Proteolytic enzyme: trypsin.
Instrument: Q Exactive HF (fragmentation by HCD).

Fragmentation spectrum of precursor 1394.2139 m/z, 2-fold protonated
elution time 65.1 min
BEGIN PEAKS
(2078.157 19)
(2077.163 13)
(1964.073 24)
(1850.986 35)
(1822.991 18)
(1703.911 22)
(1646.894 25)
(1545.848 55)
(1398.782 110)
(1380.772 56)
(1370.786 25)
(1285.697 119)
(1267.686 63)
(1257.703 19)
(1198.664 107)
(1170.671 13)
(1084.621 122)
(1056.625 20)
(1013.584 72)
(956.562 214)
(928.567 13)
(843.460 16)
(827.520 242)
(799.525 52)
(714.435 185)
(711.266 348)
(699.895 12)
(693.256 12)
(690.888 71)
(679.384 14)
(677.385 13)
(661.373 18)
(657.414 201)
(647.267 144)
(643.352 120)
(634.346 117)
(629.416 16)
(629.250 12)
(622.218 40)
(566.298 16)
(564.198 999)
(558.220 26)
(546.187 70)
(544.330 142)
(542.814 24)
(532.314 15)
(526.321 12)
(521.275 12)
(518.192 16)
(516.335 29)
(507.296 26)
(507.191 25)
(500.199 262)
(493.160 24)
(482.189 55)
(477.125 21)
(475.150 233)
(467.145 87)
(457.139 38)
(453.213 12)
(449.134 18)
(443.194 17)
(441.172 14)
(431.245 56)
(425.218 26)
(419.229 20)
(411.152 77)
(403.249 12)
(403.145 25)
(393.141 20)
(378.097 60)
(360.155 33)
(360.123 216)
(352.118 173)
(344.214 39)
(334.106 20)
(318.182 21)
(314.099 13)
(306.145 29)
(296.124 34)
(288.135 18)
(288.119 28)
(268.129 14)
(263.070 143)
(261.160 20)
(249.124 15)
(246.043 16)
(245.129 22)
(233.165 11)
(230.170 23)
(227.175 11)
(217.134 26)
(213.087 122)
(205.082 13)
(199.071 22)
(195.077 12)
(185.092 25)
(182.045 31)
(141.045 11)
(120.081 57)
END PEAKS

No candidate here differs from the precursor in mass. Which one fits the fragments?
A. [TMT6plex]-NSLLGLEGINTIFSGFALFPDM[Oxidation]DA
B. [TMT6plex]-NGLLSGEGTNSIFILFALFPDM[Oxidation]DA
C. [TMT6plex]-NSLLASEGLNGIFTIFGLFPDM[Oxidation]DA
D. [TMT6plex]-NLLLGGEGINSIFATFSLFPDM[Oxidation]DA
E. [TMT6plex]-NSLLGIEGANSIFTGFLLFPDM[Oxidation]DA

(E)
Matched b and y fragment ions: 15 for A, 9 for B, 15 for C, 8 for D and 23 for E.

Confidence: 99%
Peak labels: 120.081: imm(F) | 185.092: internal PD-CO | 205.082: y2 | 213.087: internal PD | 217.134: internal FP-CO | 227.175: internal LL | 230.170: tag ion | 233.165: internal IF-CO | 245.129: internal FP | 249.124: internal FT | 261.160: internal IF | 263.070: internal DM[Oxidation] | 288.119: y3-CH4SO | 288.135: internal FTG-H2O | 306.145: internal FTG | 318.182: internal GFL | 334.106: y3-H2O | 344.214: b1 | 352.118: y3 | 360.123: internal PDM[Oxidation] | 360.155: internal FPD | 378.097: internal DM[Oxidation]D | 403.145: y4-CH4SO | 403.249: a2 | 419.229: internal IFTG | 431.245: b2 | 449.134: y4-H2O | 453.213: internal FTGF | 467.145: y4 | 475.150: internal PDM[Oxidation]D | 500.199: y5-CH4SO | 507.191: internal FPDM[Oxidation] | 516.335: a3 | 526.321: b3-H2O | 544.330: b3 | 546.187: y5-H2O | 564.198: y5 | 629.416: a4 | 647.267: y6-CH4SO | 657.414: b4 | 693.256: y6-H2O | 711.266: y6 | 714.435: b5 | 799.525: a6 | 827.520: b6 | 928.567: a7 | 956.562: b7 | 1013.584: b8 | 1056.625: a9 | 1084.621: b9 | 1170.671: a10 | 1198.664: b10 | 1257.703: a11 | 1267.686: b11-H2O | 1285.697: b11 | 1370.786: a12 | 1380.772: b12-H2O | 1398.782: b12 | 1545.848: b13 | 1646.894: b14 | 1703.911: b15 | 1822.991: a16 | 1850.986: b16 | 1964.073: b17 | 2077.163: b18 | 2078.157: b18 isotope